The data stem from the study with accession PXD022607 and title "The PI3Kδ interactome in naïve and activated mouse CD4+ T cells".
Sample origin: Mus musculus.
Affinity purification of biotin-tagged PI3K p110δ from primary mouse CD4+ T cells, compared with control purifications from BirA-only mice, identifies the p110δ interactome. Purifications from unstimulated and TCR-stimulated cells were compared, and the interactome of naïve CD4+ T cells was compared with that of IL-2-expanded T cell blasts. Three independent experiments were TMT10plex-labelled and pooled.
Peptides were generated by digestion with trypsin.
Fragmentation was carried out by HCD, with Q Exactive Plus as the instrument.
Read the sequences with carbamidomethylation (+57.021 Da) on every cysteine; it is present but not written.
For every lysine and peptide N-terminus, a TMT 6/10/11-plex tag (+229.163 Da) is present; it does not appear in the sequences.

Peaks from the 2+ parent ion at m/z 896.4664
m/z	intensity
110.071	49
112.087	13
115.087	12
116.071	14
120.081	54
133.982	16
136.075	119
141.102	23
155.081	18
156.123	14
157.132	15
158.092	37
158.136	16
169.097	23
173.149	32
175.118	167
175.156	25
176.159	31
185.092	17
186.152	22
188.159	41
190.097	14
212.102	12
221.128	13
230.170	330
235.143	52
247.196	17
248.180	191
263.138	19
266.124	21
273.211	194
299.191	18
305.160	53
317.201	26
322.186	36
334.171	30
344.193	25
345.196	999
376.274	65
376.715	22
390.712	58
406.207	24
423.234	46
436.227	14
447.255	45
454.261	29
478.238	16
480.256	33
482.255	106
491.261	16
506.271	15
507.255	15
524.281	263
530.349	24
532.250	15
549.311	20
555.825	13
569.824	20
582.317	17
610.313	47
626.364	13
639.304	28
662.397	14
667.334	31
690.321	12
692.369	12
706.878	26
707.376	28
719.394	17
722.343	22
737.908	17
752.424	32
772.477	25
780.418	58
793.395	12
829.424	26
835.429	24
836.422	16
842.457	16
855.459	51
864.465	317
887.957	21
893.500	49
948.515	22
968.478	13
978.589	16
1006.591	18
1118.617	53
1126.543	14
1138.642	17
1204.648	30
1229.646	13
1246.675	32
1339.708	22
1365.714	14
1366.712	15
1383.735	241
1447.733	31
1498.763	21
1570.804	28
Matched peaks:
y(1)	175.118
y(2)	322.186
y(3)	423.234
y(4)	524.281
y(5)	639.304
y(12)	1447.733
b(1)	345.196
b(2)	482.255
b(3)	610.313
b(4)	667.334
b(5)	780.418
b(6)	893.500
b(6) 2+	447.255
b(7)	1006.591
y(1)-NH3	158.092
y(2)-NH3	305.160
y(3)-NH3	406.207
y(4)-H2O	506.271
y(4)-NH3	507.255
y(6)-CH4SO	722.343
y(7)-CH4SO	835.429
y(8)-CH4SO	948.515
y(10)-CH4SO	1118.617
y(11)-CH4SO	1246.675
y(12)-CH4SO	1383.735
b(9)-CH4SO	1204.648
a(1)	317.201
a(2)	454.261
a(3)	582.317
a(5)	752.424
a(7)	978.589
precursor-CH4SO 2+	864.465
precursor-NH3 2+	887.957
internal HQ	266.124
internal HQGL	436.227
imm. H	110.071
imm. R-NH3	112.087
imm. F	120.081
intact tag	230.170
Match: N[Deamidated]HQGLLLM[Oxidation]DTTFR, 99%
Error: -0.3 ppm | Intensity explained: 66% | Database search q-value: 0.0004